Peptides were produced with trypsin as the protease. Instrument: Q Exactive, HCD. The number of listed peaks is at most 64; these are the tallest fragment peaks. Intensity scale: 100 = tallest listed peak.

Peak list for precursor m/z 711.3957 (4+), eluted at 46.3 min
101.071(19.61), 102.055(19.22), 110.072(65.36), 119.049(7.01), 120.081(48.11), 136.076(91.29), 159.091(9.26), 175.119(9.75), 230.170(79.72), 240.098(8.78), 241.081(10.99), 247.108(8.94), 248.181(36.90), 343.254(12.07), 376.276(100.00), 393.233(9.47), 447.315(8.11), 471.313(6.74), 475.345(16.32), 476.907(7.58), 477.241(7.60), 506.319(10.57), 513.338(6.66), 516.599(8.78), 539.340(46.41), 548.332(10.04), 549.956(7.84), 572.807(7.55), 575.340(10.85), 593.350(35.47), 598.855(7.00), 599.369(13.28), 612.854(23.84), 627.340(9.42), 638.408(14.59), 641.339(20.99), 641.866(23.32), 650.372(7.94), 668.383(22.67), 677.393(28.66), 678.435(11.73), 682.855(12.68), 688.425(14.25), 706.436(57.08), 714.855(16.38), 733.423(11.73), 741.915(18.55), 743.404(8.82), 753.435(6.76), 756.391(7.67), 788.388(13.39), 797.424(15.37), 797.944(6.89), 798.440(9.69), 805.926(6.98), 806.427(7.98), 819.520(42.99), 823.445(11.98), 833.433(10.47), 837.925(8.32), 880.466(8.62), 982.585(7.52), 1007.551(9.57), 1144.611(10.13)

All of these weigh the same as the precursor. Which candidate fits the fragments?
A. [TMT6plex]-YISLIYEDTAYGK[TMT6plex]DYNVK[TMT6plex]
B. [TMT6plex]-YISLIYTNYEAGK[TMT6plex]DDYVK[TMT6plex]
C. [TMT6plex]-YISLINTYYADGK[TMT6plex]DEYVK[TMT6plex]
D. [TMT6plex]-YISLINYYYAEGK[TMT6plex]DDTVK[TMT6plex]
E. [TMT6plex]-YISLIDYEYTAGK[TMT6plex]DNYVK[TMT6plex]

B fits best.

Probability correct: 99%
Ions assigned:
102.055: imm(E)
136.076: imm(Y)
230.170: cleaved tag
376.276: y1
393.233: b1
475.345: y2
506.319: b2
575.340: b3-H2O
593.350: b3
638.408: y3
668.383: y8-H2O²⁺
677.393: y8²⁺
678.435: a4
688.425: b4-H2O
706.436: b4
741.915: y9²⁺
753.435: y4
819.520: b5
823.445: y10²⁺
880.466: y11²⁺
982.585: b6